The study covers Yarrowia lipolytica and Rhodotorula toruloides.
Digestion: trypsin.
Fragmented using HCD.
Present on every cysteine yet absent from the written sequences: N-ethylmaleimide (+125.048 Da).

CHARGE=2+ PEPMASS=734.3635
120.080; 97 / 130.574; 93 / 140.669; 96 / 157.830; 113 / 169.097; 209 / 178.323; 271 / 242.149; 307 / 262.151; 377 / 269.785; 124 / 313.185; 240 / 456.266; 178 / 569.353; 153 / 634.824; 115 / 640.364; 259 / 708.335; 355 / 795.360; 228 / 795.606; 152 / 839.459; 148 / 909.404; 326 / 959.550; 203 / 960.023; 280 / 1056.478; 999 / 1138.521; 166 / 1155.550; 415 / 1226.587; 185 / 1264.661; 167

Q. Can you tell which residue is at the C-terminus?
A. R, arginine.

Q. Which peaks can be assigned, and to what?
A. y2 = 262.151; y6 = 708.335; y7 = 795.360; y8 = 909.404; y9 = 1056.478; y10 = 1155.550; y11 = 1226.587; b3 = 242.149; b4 = 313.185; y10-NH3 = 1138.521; imm F = 120.080

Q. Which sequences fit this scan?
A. AGIAVFNSPFSN[Deamidated]SR
Est. probability: 99%

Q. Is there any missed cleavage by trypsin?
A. Count: 0.

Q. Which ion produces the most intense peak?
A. Identity of m/z 1056.478: y9 - the last 9 residues (FNSPFSNSR), charge 1+.

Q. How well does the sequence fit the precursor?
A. The calculated value is m/z 734.3650, and the resulting error is -2.0 ppm.